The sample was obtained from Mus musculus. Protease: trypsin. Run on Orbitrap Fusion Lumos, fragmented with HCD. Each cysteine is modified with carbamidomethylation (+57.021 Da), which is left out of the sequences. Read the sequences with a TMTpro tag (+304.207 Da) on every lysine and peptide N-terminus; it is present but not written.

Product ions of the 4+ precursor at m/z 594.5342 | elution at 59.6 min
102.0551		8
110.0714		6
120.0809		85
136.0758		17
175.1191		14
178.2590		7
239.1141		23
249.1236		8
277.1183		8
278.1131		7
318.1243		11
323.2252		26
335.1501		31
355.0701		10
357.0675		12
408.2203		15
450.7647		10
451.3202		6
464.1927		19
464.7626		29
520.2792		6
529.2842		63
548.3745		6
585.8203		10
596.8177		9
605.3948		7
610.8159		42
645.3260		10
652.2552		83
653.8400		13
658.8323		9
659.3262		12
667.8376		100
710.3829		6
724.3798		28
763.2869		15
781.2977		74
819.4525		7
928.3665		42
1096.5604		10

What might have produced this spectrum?
- THNSALEYNIFEGMECR [0.99]

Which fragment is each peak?
imm E 102.0551; imm H 110.0714; imm F 120.0809; imm Y 136.0758; y1 175.1191; FE-CO internal 249.1236; FE internal 277.1183; YN internal 278.1131; y2-NH3 318.1243; y2 335.1501; b5(2+) 408.2203; y3 464.1927; b6(2+) 464.7626; b7-H2O(2+) 520.2792; b7(2+) 529.2842; b8(2+) 610.8159; y5 652.2552; b9-H2O(2+) 658.8323; b9-NH3(2+) 659.3262; b9(2+) 667.8376; b10(2+) 724.3798; y6-H2O 763.2869; y6 781.2977; y7 928.3665

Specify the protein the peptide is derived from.
Dihydropyrimidinase-related protein 2 (Dpysl2, O08553), residues 424 to 440.

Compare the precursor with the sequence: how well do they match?
Theory gives m/z 594.5324; the error is then +3.0 ppm.

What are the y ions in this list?
y1, y2, y3, y5, y6 and y7.

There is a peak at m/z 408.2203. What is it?
The signal at m/z 408.2203 is annotated b5(2+): the first 5 residues (THNSA), charge 2+.